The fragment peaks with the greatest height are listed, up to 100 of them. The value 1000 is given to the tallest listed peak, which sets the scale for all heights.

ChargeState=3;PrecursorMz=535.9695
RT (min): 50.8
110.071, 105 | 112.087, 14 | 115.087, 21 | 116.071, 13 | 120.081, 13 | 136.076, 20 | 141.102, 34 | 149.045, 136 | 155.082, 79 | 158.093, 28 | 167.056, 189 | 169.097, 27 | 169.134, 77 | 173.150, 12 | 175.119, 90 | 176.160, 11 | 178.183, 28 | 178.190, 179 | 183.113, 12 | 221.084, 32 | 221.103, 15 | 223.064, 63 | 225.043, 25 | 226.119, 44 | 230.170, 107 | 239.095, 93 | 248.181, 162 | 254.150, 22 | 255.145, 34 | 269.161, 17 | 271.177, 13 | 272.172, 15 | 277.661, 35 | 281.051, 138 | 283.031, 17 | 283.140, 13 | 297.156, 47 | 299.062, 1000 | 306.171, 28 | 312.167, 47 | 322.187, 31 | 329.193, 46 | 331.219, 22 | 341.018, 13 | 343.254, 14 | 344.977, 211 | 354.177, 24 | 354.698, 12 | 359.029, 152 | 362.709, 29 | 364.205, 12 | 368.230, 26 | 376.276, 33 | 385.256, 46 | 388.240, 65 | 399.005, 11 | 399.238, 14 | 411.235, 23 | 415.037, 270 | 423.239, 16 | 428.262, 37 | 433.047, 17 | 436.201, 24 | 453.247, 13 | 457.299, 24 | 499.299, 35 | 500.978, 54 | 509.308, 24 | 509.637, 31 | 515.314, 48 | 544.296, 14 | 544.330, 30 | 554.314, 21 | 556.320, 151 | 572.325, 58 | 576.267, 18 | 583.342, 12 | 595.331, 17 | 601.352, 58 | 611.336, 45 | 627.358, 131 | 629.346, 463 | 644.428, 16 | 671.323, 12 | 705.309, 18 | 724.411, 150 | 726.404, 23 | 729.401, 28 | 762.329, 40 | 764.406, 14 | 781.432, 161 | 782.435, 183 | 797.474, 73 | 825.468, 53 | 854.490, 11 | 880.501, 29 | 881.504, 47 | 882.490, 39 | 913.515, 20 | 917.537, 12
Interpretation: (tmt)-TGPSGPVGPAGAVGPR - 99%
PTMs: a TMT 6/10/11-plex tag on the N-terminus; Monoisotopic mass: 1604.8837 Da; Error: +1.8 ppm; Backbone bonds with an ion: 14 of 15; Protein: Collagen alpha-2(I) chain (COL1A2, P08123); Protein positions: 981-996; Taxon: Homo sapiens; Neutral mass: 1604.887 Da; Termini: one end was not made by the enzyme
Fragment assignments:
629.346	b5+
781.432	y9+
556.320	y6+
724.411	y8+
627.358	y7+
230.170	intact tag
175.119	y1+
797.474	a7+
388.240	b2+
601.352	a5+
572.325	b4+
825.468	b7+
297.156	PAGA internal
312.167	y3-NH3+
329.193	y3+
611.336	b5-H2O+
226.119	GPA internal
882.490	b8+
428.262	y4+
499.299	y5+
255.145	y2-NH3+
544.330	a4+
362.709	y8++
880.501	y10+
158.093	y1-NH3+
457.299	a3+
726.404	b6+
411.235	y4-NH3+
254.150	GPV internal
331.219	b1+
554.314	b4-H2O+
272.172	y2+
112.087	immonium R-NH3
764.406	y9-NH3+
453.247	PAGAVG internal
283.140	GPAG internal
854.490	a8+

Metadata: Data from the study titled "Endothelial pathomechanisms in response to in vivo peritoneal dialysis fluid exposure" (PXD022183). Taxonomy: Homo sapiens. The digesting enzyme was trypsin. The peptide ions were fragmented by HCD; the mass spectrometer was Q Exactive.